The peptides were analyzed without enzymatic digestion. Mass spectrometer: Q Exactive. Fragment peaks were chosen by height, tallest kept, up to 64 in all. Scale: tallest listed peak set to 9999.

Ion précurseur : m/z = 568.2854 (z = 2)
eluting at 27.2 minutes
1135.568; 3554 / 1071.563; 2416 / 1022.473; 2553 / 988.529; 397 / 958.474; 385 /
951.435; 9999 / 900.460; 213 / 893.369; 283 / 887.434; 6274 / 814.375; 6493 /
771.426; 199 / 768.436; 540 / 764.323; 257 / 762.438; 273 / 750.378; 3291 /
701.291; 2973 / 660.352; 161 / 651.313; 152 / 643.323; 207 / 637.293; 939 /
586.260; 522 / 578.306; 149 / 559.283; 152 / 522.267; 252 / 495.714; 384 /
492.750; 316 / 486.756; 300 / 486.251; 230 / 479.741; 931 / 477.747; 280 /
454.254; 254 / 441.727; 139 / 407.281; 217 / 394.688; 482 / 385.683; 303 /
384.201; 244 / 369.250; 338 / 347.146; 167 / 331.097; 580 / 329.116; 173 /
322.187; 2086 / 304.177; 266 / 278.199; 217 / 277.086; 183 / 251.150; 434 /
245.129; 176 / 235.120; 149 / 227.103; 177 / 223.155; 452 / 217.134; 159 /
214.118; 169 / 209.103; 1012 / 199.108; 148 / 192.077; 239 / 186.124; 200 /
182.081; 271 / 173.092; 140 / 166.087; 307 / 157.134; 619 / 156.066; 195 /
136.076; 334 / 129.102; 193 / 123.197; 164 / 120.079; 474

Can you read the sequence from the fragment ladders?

Converting the precursor at m/z 568.2854 (2+) to neutral mass gives 1134.556 Da.

y series (read from the C-terminus; start 19.018, water plus a proton):
y1 182.081: +163.063 = Y
y2 329.116: +147.035 = M(+15.99)
y4 586.260: +257.144 = a gap that may be E + K, or R + T (this step gives no order)
y5 701.291: +115.031 = D
y6 814.375: +113.084 = L/I
y7 951.435: +137.060 = H
y8 1022.473: +71.038 = A
Difference between MH+ and the last y ion: 113.09 = L/I

What the steps support is LAHLD(257.144 Da)M(ox)Y; they leave the rest open. L = Leu or Ile.

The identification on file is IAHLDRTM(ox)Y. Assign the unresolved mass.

257.144 Da is RT, whose residues add up to 257.149.
Peptide mass: 1134.549 Da (calculated).

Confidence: 99%
Fragment ions:
m/z 951.435: y7
m/z 814.375: y6
m/z 887.434: y7-CH4SO
m/z 750.378: y6-CH4SO
m/z 701.291: y5
m/z 1022.473: y8
m/z 322.187: b3
m/z 209.103: AH internal
m/z 637.293: y5-CH4SO
m/z 157.134: a2
m/z 586.260: y4
m/z 223.155: HL-CO internal
m/z 251.150: HL internal
m/z 958.474: y8-CH4SO
m/z 136.076: imm(Y)
m/z 477.747: b8^2+
m/z 182.081: y1
m/z 304.177: b3-H2O
m/z 522.267: y4-CH4SO
m/z 329.116: y2